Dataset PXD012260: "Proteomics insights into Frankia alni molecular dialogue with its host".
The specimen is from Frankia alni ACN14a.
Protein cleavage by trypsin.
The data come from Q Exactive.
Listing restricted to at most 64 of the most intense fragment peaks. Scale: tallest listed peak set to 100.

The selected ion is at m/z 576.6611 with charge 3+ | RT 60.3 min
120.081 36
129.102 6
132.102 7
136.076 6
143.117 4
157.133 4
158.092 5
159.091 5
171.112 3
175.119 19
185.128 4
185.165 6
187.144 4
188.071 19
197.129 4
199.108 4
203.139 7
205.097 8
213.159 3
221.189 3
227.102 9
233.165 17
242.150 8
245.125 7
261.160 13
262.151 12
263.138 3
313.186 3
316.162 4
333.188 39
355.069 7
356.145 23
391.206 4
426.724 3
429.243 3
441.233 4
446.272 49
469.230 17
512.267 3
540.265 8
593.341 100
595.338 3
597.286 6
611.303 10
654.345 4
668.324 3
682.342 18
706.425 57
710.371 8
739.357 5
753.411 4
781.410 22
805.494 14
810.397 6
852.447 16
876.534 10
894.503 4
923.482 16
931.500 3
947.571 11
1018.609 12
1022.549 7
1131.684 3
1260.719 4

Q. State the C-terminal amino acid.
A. Arginine (R)

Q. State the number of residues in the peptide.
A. 17 residues long.

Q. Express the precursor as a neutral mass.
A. 1726.961 Da, the result of (m/z minus 1.00728) times 3.

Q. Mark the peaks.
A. immonium F at 120.081; internal-GL-CO at 143.117; internal-IA-CO at 157.133; y1-NH3 at 158.092; internal-GL at 171.112; y1 at 175.119; internal-IA at 185.128; internal-VL-CO at 185.165; internal-PE-CO at 199.108; internal-VL at 213.159; internal-PE at 227.102; internal-LF-CO at 233.165; b3 at 242.150; y2-NH3 at 245.125; internal-LF at 261.160; y2 at 262.151; internal-AAAV at 313.186; y3-NH3 at 316.162; y3 at 333.188; internal-PEE at 356.145; y4-NH3 at 429.243; y4 at 446.272; internal-LPEE at 469.230; internal-PEEIA at 540.265; y5 at 593.341; b6 at 597.286; internal-PEEIAA at 611.303; y6 at 706.425; b7 at 710.371; a8 at 753.411; b8 at 781.410; y7 at 805.494; b9 at 852.447; y8 at 876.534; b10 at 923.482; y9 at 947.571; y10 at 1018.609; b11 at 1022.549; y11 at 1131.684

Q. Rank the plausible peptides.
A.
#1 AGLPEEIAAAVLFLASR [0.99]

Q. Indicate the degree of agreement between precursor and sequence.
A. Against the calculated m/z of 576.6612, the error is -0.2 ppm.

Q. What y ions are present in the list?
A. y1, y2, y3, y4, y5, y6, y7, y8, y9, y10 and y11.